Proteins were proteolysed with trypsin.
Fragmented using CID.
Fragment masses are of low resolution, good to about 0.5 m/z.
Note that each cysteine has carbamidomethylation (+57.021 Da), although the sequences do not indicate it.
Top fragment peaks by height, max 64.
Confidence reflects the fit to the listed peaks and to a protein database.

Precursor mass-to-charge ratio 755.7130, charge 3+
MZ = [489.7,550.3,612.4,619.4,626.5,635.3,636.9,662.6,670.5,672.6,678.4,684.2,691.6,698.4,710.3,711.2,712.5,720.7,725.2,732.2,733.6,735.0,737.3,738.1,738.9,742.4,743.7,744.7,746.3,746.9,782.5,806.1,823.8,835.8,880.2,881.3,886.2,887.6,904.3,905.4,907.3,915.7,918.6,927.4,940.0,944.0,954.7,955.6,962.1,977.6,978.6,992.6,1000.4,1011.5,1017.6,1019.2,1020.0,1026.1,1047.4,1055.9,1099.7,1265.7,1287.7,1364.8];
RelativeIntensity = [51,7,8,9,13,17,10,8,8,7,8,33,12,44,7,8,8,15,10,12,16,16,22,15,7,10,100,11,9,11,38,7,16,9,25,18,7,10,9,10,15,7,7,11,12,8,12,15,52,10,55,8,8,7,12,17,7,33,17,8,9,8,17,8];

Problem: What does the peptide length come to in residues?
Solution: 21 amino acid residues.

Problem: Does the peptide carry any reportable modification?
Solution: The answer is yes: a heavy SILAC label on K21.

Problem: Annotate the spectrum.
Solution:
* 782.5 = y7
* 978.6 = y9 +PV
* 962.1 = y18^2+
* 1026.1 = y19^2+ +Q
* 619.4 = b5
* 1099.7 = b10
* 550.3 = b10^2+
* 1287.7 = b12 +ST
* 742.4 = b14^2+ +PV
* 733.6 = b14-H2O^2+ or b6

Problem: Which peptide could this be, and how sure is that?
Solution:
1. DVQYLNAHGTSTPVGDLNEVK[Label:13C(6)15N(2)]	0.99